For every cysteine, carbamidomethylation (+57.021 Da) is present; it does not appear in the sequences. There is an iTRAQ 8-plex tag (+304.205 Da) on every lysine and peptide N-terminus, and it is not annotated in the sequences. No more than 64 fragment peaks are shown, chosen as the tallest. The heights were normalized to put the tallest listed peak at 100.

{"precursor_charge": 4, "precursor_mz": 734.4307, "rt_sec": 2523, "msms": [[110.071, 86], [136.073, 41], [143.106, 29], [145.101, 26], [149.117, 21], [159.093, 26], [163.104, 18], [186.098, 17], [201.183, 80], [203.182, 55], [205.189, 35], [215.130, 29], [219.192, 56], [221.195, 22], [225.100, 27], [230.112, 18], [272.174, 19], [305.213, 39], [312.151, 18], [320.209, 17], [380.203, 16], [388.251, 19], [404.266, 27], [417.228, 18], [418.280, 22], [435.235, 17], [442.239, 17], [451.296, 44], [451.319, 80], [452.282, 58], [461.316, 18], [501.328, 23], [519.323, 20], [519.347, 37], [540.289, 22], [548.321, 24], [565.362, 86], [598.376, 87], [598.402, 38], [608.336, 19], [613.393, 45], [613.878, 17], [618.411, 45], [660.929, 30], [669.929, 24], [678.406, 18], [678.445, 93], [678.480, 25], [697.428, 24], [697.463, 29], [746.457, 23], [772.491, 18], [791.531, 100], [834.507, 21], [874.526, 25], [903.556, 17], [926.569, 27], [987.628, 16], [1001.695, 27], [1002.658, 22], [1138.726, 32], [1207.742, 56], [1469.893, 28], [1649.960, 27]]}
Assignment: FIIIPLHSLMPTVNQTQVFK (firm)
Modifications: only the fixed ones | Molecular formula: C124[13C]14H224N32[15N]2O33S | Theoretical neutral mass: 2933.7026 Da | Error: -3.0 ppm | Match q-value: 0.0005 | From protein: RNA helicase (DHX36, A0ABI7WSS7) | Protein's organism: Felis catus | Order not shown by the fragments: P5-H7, P11-T12, V13-Q15, T16-Q17
Peaks accounted for: 451.319 y1; 598.376 y2; 697.463 y3; 926.569 y5; 452.282 b1; 565.362 b2; 678.445 b3; 791.531 b4; 1138.726 b7; 613.393 b8^2+; 669.929 b9^2+; 1469.893 b10; 834.507 b12^2+; 1207.742 b8-18; 660.929 b9-18^2+; 1649.960 b12-18; 225.100 int HS; 230.112 int QT; 435.235 int PLHS; 548.321 int PLHSL; 110.071 H immonium; 305.213 whole tag

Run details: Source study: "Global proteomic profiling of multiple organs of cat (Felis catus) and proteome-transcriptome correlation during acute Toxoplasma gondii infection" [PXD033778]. Organism of origin: Felis catus. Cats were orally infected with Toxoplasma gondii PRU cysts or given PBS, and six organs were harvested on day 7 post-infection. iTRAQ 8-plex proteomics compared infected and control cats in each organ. Tissue lysed in urea/thiourea, trypsin digestion, 8-plex iTRAQ labelling, SCX into 20 fractions, nanoLC on C18, TripleTOF 5600 data-dependent acquisition. Conditions of this sample: time: 7 days post-infection. The enzyme used for digestion was trypsin. Source instrument: TripleTOF 5600.